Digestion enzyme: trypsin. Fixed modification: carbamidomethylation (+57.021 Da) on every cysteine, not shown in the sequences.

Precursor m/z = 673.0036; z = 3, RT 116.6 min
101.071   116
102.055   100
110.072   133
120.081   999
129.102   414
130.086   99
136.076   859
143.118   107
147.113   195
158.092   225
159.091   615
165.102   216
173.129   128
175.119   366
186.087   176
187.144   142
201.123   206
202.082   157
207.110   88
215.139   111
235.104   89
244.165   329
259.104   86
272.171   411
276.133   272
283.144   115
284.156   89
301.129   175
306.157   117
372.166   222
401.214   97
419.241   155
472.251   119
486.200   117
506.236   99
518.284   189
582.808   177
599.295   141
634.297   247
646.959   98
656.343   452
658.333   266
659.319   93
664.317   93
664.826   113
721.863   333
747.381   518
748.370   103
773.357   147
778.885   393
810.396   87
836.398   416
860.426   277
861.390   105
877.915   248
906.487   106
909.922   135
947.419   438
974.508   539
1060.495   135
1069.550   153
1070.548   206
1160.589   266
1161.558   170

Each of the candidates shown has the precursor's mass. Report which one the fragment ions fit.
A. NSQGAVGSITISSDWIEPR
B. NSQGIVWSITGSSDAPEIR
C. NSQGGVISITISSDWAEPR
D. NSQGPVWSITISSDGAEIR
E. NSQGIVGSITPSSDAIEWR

NSQGGVISITISSDWAEPR, labeled C. The b and y ion matches total 4 for A, 2 for B, 11 for C, 3 for D and 5 for E.

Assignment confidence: very high
Annotation:
imm(Q) 101.07
imm(E) 102.06
y1-NH3+ 158.09
imm(W) 159.09
y1+ 175.12
b2+ 202.08
y2+ 272.17
y3+ 401.21
y4+ 472.25
b7+ 656.34
y5+ 658.33
y6+ 773.36
y8+ 947.42
y9+ 1060.50
y10+ 1161.56